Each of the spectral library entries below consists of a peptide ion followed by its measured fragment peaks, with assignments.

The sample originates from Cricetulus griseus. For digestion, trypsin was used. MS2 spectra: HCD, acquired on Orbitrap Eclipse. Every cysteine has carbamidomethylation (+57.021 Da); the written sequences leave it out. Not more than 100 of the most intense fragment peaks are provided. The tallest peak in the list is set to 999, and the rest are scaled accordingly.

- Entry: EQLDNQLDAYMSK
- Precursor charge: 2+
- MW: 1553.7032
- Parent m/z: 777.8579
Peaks
1355.5430 | 53
1343.6917 | 168
1297.6069 | 494 <y11>
1281.5887 | 55
1280.6018 | 102
1279.6207 | 47
1272.6615 | 132
1195.4937 | 110
1184.5217 | 662 <y10>
1168.5077 | 94
1167.4825 | 142
1144.5792 | 228
1069.4938 | 354 <y9>
1067.5294 | 47
1053.4756 | 64
1052.4828 | 53
1045.5239 | 377
1028.4805 | 55
1027.5225 | 131
1026.5370 | 121
974.4847 | 136
965.4637 | 61
957.4377 | 50
955.4524 | 272 <y8>
939.4340 | 105
938.4545 | 193
937.9710 | 175
937.4788 | 127
934.4258 | 55
921.3878 | 49
901.7213 | 57
889.4551 | 46
859.5142 | 66
845.4537 | 106
837.3745 | 54
827.3941 | 590 <y7>
824.3896 | 56
823.4031 | 65
820.3588 | 71
761.3454 | 80
760.8458 | 75
760.3621 | 96
743.3510 | 47
730.4156 | 66
714.8273 | 174
714.3074 | 686 <y6>
711.3023 | 135
710.3118 | 192 <b6-18>
705.3295 | 61
696.3110 | 65
693.2891 | 115
649.8042 | 50
599.2841 | 506 <y5>
583.2398 | 49 <b5-17>
582.2529 | 119 <b5-18>
565.2221 | 49
528.2479 | 352 <y4>
471.2207 | 117 <internal-QLDN>
468.2054 | 147 <b4-18>
454.1917 | 70
426.2016 | 49
422.2046 | 77
413.2143 | 66
405.1766 | 51
371.1893 | 54 <b3>
365.1845 | 487 <y3>
357.1774 | 61 <internal-QLD>
353.1819 | 289 <b3-18>
350.1339 | 55 <internal-DAY>
343.1605 | 123 <internal-LDN>
341.1092 | 51
336.1548 | 50
325.1873 | 158
308.1601 | 58
299.1715 | 47
285.1568 | 77
258.1433 | 52
258.1081 | 770 <b2>
243.1082 | 94 <internal-NQ>
241.0781 | 239 <b2-17>
240.1285 | 47
240.0974 | 999 <b2-18>
234.1444 | 621 <y2>
230.0778 | 58 <internal-DN>
229.1187 | 101 <internal-LD>
226.1191 | 76
223.0710 | 87
219.1498 | 60
216.1342 | 94 <y2-18>
214.1188 | 156
212.1021 | 192
202.0823 | 46 <internal-DN-28>
201.1242 | 118 <internal-LD-28>
197.1281 | 53
195.0767 | 67
187.1078 | 90
186.1234 | 160
185.1273 | 50
173.1283 | 106
157.1334 | 77
Certainty: 0.99

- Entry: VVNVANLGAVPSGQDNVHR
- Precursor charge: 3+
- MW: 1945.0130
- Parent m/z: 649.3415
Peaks
1237.5962 | 57
1236.6135 | 125 <y12>
1179.5870 | 25 <y11>
1150.5406 | 25
1108.5497 | 106 <y10>
1037.4492 | 46
1036.4641 | 27
1020.5041 | 28
1018.4829 | 148
1009.4775 | 999 <y9>
1009.2050 | 24
992.4528 | 37 <y9-17>
991.4677 | 47 <y9-18>
949.4408 | 28
931.4558 | 26
923.3715 | 23
912.4232 | 124 <y8>
875.4130 | 19
874.4434 | 32 <y17^2>
848.3687 | 23
839.3672 | 37
838.4852 | 20 <b9>
832.3945 | 43
825.3913 | 87 <y7>
821.4534 | 28 <b9-17>
813.3827 | 56
768.3770 | 34 <y6>
767.8860 | 21 <y15^2>
767.4358 | 32 <b8>
750.4034 | 20 <b8-17>
749.3772 | 29
739.4056 | 32
722.3792 | 58
679.3484 | 27
675.3394 | 23 <y13^2>
640.3163 | 72 <y5>
639.8205 | 21
623.3120 | 61
618.8027 | 46 <y12^2>
606.2866 | 27
588.3129 | 59
554.7781 | 50 <y10^2>
552.2756 | 33
548.2378 | 26
526.2956 | 44
525.2857 | 62 <y4>
512.2808 | 59
510.2784 | 18
509.2677 | 58
505.2434 | 395 <y9^2>
503.2672 | 20
496.7343 | 27 <y9-17^2>
485.1969 | 18 <internal-PSGQD>
456.7152 | 30 <y8^2>
456.2809 | 19
427.2257 | 40
412.2564 | 43 <b4>
410.2051 | 49
384.2181 | 42
382.2082 | 27
366.1332 | 20
356.1902 | 75 <internal-ANLG>
348.1360 | 20
339.1647 | 31
313.2277 | 32
313.1863 | 255 <b3>
313.1449 | 23
312.1754 | 56 <y2>
299.1702 | 31 <internal-ANL>
285.1539 | 78 <internal-NVA>
279.1162 | 20
272.1694 | 26
260.1962 | 24
251.1212 | 84
247.5116 | 17
242.1495 | 27 <internal-LGA>
228.1337 | 41 <internal-NL>
214.1178 | 115 <internal-VN>
212.1015 | 26
203.1170 | 78
200.1398 | 24 <internal-NL-28>
199.1440 | 133 <b2>
186.1231 | 108 <internal-VN-28>
186.0864 | 22 <internal-AN>
185.0898 | 19 <internal-PS>
183.1124 | 19
180.1012 | 28
175.1184 | 56 <y1>
173.0900 | 21
171.1490 | 268 <a2>
171.1337 | 22
171.1126 | 27 <internal-VA>
169.1333 | 22
Certainty: 0.99